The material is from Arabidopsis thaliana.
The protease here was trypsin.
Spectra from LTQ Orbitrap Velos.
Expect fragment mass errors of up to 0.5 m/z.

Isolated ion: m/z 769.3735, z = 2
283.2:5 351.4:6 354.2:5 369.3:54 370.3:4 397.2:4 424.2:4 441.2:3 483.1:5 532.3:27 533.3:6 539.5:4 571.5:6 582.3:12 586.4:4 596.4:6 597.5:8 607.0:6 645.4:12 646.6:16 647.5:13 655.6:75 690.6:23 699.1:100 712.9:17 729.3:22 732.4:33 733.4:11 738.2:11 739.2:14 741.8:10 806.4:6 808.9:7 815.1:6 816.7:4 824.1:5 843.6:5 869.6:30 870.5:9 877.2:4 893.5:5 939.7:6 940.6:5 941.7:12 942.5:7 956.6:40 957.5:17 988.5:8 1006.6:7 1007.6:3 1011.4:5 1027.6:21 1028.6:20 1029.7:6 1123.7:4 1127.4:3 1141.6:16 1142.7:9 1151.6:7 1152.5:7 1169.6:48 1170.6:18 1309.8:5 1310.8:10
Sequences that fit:
1. [Delta:H(2)C(2)]-DSPANASHSLYPPR (confidence 85%)
Theoretical neutral mass: 1536.7321 Da | Explained intensity: 70% | Bond coverage: 11 of 13 | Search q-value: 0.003
Peaks accounted for: y3 at 369.3; y3 isotope at 370.3; b4 at 397.2; y4 at 532.3; y4 isotope at 533.3; y10^2+ at 571.5; b6 at 582.3; y11^2+ at 607.0; y5 at 645.4; y12-H2O^2+ at 646.6; y12^2+ at 655.6; y13^2+ at 699.1; y6 at 732.4; y6 isotope at 733.4; b8 at 806.4; y7 at 869.6; y7 isotope at 870.5; b9 at 893.5; y8 at 956.6; y8 isotope at 957.5; b10-H2O at 988.5; b10 at 1006.6; b10 isotope at 1007.6; y9 at 1027.6; y10-H2O at 1123.7; y10 at 1141.6; y10 isotope at 1142.7; b11-H2O at 1151.6; b11-NH3 at 1152.5; b11 at 1169.6; b11 isotope at 1170.6; y12 at 1309.8